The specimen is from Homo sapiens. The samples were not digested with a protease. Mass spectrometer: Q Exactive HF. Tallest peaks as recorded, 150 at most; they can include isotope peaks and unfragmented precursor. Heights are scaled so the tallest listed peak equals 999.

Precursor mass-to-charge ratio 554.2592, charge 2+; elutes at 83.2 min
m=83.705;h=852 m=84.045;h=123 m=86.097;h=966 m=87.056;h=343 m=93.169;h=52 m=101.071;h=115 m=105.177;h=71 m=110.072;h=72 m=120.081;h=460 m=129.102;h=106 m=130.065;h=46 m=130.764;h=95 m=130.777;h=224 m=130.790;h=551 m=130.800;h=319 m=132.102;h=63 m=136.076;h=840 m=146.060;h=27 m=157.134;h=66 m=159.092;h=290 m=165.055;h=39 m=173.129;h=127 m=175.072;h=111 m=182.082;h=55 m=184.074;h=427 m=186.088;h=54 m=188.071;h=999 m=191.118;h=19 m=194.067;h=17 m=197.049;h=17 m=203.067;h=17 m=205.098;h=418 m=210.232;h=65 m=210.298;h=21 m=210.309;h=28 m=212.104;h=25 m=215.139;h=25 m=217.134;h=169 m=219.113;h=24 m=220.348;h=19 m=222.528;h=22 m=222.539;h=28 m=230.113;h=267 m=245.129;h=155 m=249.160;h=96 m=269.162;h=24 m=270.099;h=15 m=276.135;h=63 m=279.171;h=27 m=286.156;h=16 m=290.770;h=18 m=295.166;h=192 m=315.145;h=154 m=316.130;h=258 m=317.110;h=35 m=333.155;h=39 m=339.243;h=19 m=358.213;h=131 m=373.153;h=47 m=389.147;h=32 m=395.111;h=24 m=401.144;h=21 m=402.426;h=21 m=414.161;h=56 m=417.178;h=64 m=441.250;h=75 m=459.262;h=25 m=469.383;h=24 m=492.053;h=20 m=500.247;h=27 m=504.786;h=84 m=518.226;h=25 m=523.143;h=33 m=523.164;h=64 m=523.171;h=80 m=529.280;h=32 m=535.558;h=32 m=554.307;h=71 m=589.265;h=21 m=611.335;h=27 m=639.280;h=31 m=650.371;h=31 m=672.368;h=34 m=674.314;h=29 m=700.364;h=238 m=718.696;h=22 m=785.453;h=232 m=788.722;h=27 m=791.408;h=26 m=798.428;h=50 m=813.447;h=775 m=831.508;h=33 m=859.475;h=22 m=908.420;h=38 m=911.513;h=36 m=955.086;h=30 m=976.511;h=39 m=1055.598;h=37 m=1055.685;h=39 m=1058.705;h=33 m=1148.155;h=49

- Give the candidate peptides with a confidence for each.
  DSNPFLTQW
Probability: 99%

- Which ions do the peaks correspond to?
  84.045 imm Q-NH3, 86.097 imm L/I, 87.056 imm N, 101.071 imm Q, 120.081 imm F, 159.092 imm W, 175.072 a_2+, 203.067 b_2+, 205.098 y_1+, 315.145 y_2-H2O+, 316.130 y_2-NH3+, 317.110 b_3+, 333.155 y_2+, 358.213 int PFL, 414.161 b_4+, 417.178 y_3-NH3+, 459.262 int PFLT, 529.280 y_4-H2O+, 674.314 b_6+, 791.408 y_6+